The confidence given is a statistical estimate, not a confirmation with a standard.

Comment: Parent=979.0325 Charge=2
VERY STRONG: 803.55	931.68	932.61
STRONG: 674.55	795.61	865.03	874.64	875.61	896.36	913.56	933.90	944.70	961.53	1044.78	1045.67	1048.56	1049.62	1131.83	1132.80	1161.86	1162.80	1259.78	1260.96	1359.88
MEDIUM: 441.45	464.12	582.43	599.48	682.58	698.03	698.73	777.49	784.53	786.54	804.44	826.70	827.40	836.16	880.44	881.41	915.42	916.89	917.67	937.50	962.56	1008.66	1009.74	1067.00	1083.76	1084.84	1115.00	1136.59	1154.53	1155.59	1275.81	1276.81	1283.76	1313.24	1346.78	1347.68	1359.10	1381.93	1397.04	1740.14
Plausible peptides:
1. GTVEIVVQSIGAETNQIAK [0.99]
Mods: none | Chemical formula: C84H145N23O30 | Error: -1.2 ppm | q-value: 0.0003 | Organism: Butyrivibrio fibrisolvens | Order not fixed by the main ion series: G1-V6, T14-I17, A18-K19
Labelled peaks:
- y4-H2O, 441.45
- b6, 599.48
- y6, 674.55
- y7, 803.55
- y7 iso1, 804.44
- b8, 826.70
- y8, 874.64
- y8 iso1, 875.61
- b9, 913.56
- y9, 931.68
- y9 iso1, 932.61
- b10-H2O, 1008.66
- y10, 1044.78
- b11, 1083.76
- b11 iso1, 1084.84
- y11, 1131.83
- y11 iso1, 1132.80
- y12, 1259.78
- b13, 1283.76
- b17, 1740.14

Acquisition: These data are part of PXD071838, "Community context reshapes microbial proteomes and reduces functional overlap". The digest was prepared with trypsin. Fragmentation was carried out by CID. Expect fragment mass errors of up to 0.5 m/z.